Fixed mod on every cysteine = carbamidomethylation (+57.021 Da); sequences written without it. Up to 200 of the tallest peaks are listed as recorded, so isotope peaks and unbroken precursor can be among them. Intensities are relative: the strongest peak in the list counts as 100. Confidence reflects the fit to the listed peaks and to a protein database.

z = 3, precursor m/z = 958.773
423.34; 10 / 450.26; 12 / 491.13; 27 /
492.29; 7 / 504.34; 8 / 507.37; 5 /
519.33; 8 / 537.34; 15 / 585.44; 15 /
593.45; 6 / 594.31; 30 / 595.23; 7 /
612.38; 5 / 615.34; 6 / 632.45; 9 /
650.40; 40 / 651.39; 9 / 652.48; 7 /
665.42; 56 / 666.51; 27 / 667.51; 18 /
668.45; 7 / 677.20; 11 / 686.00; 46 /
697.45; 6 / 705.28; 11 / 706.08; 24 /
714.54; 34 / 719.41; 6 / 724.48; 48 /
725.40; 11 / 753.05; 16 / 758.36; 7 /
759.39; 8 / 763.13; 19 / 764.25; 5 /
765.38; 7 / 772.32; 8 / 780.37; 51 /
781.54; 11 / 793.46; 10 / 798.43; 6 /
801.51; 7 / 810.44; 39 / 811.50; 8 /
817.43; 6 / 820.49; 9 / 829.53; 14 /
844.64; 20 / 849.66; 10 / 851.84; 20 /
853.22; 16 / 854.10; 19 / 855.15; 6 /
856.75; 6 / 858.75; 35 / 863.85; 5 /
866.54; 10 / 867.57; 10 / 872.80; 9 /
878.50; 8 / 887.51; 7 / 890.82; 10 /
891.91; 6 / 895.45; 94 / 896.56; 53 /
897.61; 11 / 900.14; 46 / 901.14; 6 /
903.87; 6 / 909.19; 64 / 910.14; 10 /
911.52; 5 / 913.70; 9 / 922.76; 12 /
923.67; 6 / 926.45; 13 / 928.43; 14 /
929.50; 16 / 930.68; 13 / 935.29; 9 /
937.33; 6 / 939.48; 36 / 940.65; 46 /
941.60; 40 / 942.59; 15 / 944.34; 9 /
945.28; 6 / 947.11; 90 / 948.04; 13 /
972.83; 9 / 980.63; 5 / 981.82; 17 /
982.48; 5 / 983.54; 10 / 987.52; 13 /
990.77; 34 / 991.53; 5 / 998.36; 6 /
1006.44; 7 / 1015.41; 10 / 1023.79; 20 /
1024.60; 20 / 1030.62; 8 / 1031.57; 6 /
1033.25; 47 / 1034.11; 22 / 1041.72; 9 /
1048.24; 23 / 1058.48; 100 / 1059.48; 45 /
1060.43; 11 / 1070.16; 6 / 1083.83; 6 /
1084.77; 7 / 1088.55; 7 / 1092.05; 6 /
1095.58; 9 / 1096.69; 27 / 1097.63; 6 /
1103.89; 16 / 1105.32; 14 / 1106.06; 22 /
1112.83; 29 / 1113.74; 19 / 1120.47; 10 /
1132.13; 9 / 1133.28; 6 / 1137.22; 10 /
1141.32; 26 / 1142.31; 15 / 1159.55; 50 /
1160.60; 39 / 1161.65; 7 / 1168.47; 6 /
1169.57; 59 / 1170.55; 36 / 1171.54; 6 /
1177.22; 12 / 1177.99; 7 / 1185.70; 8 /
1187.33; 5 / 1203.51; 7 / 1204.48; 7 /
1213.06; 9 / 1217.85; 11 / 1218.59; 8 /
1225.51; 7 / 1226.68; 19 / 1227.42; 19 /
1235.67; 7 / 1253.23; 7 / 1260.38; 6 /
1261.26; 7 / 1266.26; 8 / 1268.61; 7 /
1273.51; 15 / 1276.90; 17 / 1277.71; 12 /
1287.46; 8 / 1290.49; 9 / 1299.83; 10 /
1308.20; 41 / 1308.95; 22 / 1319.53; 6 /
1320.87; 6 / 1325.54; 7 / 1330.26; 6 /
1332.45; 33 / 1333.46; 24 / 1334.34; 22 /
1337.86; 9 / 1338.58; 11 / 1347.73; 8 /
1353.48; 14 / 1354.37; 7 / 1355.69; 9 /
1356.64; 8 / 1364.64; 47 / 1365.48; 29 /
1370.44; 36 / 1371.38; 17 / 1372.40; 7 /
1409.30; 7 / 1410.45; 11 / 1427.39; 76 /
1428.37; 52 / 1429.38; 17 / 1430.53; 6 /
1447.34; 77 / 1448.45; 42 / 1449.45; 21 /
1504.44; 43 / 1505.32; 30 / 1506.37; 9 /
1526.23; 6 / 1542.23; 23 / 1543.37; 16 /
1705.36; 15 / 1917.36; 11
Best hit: KAHLSICFPDYDGPNTYDDAGNYIK - 0.99
Modified residues: only the fixed ones
Chemical formula: C128H184N32O42S
Calculated monoisotopic mass: 2873.2967 Da
Intensity explained: 36%
Bonds covered: 18 of 24
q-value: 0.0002
Taxon: Rattus norvegicus
Measured neutral mass: 2873.297 Da
Peak annotations: y3 423.34, y5 594.31, y6 665.42, y7 780.37, y8 895.45, y9 1058.48, y10 1159.55, y11 1273.51, y12 2+ 686.00, y13 2+ 714.54, y14 2+ 772.32, y18 2+ 1033.25, y21 2+ 1213.06, y23 2+ 1338.58, b4 450.26, b6 650.40, b7 810.44, b10 2+ 585.44, b12 2+ 724.48, b13 2+ 753.05, b14 2+ 801.51, b15 2+ 858.75, b16 2+ 909.19, b17 2+ 990.77, b18 2+ 1048.24, b22 2+ 1226.68, b23 2+ 1308.20, b24 2+ 1364.64, b8-H2O 939.48, b20-H2O 2+ 1132.13, a8 929.50, y4 or b5 537.34, y5 isotope 595.23, b6 isotope 651.39, y6 isotope 666.51, y7 isotope 781.54, b7 isotope 811.50, y8 isotope 896.56, y9 isotope 1059.48, y10 isotope 1160.60

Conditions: The sample comes from Rattus norvegicus. Sample details: strain: Brown Norway; material: retina. Proteolysis: trypsin. Instrument used: LTQ Orbitrap Velos. Low-resolution MS/MS; allow 0.5 m/z on fragment masses.